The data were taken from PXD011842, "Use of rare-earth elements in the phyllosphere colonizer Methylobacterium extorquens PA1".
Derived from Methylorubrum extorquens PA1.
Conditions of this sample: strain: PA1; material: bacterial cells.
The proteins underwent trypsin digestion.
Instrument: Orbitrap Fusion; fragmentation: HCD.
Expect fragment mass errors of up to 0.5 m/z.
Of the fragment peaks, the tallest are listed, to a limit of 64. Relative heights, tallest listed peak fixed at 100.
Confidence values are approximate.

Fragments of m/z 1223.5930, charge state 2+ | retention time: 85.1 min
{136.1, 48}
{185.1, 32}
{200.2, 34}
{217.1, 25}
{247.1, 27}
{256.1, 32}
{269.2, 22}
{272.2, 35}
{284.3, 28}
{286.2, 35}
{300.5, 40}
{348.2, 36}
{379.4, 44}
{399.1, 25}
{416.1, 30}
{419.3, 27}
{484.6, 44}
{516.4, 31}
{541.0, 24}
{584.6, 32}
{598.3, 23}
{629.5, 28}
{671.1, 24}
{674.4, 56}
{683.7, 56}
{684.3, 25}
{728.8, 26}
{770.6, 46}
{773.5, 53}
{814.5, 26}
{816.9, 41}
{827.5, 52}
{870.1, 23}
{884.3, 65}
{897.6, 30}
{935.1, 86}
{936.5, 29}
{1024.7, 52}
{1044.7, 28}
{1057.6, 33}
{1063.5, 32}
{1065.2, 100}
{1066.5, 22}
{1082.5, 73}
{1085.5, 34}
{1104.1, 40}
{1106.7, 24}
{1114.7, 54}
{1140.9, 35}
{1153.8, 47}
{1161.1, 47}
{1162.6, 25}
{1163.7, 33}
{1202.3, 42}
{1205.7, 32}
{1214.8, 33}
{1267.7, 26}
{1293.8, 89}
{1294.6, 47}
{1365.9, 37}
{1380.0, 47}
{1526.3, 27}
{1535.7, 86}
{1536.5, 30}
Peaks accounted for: 897.6 y7, 1293.8 y11, 1065.2 y18++, 1082.5 b9, 1153.8 b10 +A, 936.5 y8-H2O or b8-NH3, 1214.8 precursor-H2O++, 136.1 imm. Y, 1294.6 y11 isotope
Proposed sequence: TTDFYTSHEALLLGYEESLTR, 90%
Modifications: none; Elemental formula: C109H164N26O38; Calculated mass: 2445.1700 Da; Matched intensity: 20%; Backbone bonds with an ion: 4 of 20; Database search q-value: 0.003; Observed mass: 2445.171 Da